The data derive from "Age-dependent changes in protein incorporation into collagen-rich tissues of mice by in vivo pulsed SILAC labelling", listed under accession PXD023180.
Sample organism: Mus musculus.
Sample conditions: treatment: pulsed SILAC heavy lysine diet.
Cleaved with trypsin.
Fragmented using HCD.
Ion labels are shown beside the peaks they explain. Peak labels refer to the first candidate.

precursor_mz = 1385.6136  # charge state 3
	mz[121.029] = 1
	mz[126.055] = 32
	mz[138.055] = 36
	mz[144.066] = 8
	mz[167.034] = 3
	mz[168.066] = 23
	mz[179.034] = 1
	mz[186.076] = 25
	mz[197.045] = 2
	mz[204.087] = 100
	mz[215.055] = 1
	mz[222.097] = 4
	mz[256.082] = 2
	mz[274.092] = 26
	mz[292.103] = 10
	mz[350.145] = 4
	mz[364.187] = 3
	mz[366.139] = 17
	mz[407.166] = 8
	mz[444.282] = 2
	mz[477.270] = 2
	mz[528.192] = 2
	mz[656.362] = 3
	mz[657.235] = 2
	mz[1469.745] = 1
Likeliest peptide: no reliable match
Measured neutral mass: 4153.819 Da